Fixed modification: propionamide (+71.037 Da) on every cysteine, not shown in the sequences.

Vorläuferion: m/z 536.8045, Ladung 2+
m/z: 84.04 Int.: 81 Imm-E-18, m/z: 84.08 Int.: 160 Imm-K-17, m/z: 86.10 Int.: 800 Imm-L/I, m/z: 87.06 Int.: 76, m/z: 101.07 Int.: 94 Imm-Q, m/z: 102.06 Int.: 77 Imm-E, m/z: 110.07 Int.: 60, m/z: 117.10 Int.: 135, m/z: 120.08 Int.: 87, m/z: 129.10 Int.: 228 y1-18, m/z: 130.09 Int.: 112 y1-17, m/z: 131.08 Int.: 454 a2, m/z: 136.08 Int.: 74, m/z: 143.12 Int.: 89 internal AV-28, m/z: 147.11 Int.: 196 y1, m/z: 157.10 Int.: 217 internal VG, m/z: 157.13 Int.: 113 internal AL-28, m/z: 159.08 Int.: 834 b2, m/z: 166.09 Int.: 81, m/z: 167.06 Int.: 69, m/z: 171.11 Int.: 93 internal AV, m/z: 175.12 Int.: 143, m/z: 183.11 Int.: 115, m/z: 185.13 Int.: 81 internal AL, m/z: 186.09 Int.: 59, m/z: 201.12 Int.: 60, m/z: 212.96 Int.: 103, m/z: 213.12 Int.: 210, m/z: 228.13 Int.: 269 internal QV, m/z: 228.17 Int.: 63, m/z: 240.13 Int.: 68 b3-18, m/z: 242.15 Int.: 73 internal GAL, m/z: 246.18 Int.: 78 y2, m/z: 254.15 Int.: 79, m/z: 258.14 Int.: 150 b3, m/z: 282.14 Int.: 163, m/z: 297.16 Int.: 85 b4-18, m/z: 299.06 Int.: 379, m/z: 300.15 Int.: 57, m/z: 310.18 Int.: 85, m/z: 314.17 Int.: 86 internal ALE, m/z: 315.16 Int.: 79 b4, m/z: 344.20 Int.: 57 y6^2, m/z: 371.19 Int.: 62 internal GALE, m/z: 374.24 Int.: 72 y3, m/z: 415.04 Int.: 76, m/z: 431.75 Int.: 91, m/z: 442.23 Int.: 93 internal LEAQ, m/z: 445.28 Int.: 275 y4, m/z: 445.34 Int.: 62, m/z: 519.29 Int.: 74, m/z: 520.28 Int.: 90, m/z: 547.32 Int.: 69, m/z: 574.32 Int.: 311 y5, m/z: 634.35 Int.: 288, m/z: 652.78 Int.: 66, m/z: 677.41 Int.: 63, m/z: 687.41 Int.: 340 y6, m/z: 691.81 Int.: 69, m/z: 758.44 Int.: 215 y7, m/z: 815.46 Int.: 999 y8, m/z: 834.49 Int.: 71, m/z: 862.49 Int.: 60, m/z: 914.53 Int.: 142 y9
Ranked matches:
1. SAVGALEAQVK (firm)
Monoisotopic mass: 1071.5924 Da | Error: +1.9 ppm | Bond coverage: 9 of 10 | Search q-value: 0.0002 | Protein match: Cathepsin S (CTSS, P25326) | Location: 143-153 | Organism: Bos taurus | Observed mass: 1071.594 Da

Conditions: Organism(s): Bos taurus. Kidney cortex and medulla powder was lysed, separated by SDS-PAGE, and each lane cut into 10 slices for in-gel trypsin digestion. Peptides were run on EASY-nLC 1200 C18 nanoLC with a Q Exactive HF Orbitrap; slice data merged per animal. Sample details: strain: German Holstein; material: kidney cortex and medulla; medium: total mixed ration, 15% crude protein. Proteolysis was carried out with trypsin. Recorded on Q Exactive HF.